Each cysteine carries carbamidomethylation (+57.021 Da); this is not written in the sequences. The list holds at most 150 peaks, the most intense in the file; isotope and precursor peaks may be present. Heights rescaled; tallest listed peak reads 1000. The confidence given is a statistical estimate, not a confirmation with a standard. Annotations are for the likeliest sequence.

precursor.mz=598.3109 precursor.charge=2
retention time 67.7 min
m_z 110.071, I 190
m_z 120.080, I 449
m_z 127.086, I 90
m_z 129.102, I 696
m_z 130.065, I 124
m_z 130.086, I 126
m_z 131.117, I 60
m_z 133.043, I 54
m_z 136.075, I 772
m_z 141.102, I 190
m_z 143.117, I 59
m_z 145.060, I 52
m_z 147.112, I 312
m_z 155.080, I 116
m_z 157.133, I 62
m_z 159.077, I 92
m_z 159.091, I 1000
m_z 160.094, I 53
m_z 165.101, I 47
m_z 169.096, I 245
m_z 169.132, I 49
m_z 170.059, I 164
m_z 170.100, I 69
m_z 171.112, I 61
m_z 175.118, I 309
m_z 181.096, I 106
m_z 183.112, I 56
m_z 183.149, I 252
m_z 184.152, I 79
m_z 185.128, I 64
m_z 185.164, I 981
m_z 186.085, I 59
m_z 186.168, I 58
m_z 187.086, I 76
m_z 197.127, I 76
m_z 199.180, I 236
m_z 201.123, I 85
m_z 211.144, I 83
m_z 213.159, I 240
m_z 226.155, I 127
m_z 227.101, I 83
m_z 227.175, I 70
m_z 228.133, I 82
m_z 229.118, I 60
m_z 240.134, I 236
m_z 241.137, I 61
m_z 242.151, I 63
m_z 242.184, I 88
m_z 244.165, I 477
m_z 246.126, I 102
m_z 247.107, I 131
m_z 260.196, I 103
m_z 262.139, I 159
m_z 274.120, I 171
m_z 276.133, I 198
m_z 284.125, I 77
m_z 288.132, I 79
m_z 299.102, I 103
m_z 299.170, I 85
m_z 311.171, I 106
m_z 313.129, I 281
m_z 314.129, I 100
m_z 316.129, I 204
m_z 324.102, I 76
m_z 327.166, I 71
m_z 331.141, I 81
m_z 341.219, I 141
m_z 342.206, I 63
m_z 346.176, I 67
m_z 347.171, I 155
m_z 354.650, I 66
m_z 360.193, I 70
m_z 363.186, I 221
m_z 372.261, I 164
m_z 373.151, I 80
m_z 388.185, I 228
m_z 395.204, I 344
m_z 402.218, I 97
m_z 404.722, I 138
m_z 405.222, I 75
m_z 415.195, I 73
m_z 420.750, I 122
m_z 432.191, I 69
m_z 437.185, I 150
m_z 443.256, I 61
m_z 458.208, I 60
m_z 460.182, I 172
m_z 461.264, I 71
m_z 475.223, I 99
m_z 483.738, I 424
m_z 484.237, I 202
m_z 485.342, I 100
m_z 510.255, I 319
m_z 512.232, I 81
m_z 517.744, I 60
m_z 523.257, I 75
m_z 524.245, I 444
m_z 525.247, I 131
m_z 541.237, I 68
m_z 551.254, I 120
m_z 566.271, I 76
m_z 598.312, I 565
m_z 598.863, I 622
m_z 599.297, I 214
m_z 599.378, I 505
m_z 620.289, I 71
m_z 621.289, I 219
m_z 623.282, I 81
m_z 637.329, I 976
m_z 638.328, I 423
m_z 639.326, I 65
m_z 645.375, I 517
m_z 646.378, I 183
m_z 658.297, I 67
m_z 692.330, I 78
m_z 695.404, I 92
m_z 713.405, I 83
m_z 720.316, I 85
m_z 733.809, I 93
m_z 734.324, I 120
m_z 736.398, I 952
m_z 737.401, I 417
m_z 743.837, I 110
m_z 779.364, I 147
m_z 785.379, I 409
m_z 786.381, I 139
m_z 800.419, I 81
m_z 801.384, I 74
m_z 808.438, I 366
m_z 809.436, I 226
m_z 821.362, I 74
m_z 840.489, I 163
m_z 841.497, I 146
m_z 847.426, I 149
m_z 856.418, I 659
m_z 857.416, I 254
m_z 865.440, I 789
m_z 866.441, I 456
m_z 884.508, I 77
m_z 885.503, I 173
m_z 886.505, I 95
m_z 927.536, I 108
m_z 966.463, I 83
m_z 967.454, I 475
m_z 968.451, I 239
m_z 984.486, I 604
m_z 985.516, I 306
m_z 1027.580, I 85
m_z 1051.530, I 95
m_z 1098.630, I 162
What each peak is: imm. Y = 136.075, y1-H2O = 129.102, p²⁺ = 598.312, y5 = 645.375, y2 = 244.165, y6 = 808.438, y1 = 147.112, b3 = 388.185, y6 isotope = 809.436, y5 isotope = 646.378, y3 = 372.261, y6²⁺ = 404.722, a2 = 247.107, y2-H2O = 226.155, y1-NH3 = 130.086, b4 = 551.254, y4 = 485.342, y6²⁺ isotope = 405.222, a4 = 523.257, y7²⁺ = 461.264, a3 = 360.193, imm. C(cam) = 133.043
Top candidate: [-17.0265]-QYLYCLKPK (prob. 99%)
Calculated mass: 1194.6107 Da
Matched intensity: 19%
Source protein: Trafficking protein particle complex subunit 13 (TRAPPC13, A5PLN9)
Residues: 250-258
Organism: Homo sapiens
Neutral mass: 1194.607 Da
Stretches of unproven order: Q1-Y2

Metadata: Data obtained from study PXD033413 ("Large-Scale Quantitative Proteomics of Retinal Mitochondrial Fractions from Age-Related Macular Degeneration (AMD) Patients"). Material from Homo sapiens was analysed. Sample conditions: material: retinal pigment epithelium, organelle-enriched fraction; clinical group: early AMD (Minnesota Grading System stage 2). The digest was prepared with trypsin. Analysis was carried out on Orbitrap Fusion Lumos.